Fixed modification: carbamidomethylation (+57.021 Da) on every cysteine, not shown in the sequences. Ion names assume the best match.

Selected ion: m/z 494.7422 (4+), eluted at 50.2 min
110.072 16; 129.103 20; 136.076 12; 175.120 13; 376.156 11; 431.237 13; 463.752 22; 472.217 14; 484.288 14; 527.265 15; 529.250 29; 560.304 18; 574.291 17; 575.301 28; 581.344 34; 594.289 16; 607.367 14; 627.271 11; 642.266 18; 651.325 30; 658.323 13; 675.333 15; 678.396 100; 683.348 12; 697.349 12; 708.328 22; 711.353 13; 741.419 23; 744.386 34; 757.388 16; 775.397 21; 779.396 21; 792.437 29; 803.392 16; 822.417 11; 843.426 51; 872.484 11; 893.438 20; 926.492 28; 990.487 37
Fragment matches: 678.40 is y_6, 581.34 is y_5, 792.44 is y_7, 575.30 is y_10++, 775.40 is y_7-NH3, 129.10 is y_1-H2O, 110.07 is Imm-H, 472.22 is internal PPYN, 484.29 is y_4, 136.08 is Imm-Y
Peptide matches: {"GQTSHVGCPPYNPPHVTK": "90%"}
PTMs: only the fixed ones | Molecular formula: C86H130N26O26S | Precursor mass error: +1.3 ppm | Backbone bonds with an ion: 5 of 17 | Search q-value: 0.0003

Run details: The study covers Homo sapiens and Toxoplasma gondii RH. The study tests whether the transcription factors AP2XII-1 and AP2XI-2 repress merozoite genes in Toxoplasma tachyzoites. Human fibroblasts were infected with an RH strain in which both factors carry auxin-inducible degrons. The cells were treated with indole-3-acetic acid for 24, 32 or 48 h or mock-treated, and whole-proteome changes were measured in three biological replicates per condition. Experimental condition: strain: RH AP2XII-1 mAID / AP2XI-2 mAID; material: infected human foreskin fibroblast cells; genotype: AP2XII-1 and AP2XI-2 conditional double knockdown (auxin-inducible degron); treatment: indole-3-acetic acid (AP2 depletion); time: 48 h; medium: DMEM with 10% fetal bovine serum. Digest: trypsin. Instrument used: Q Exactive HF.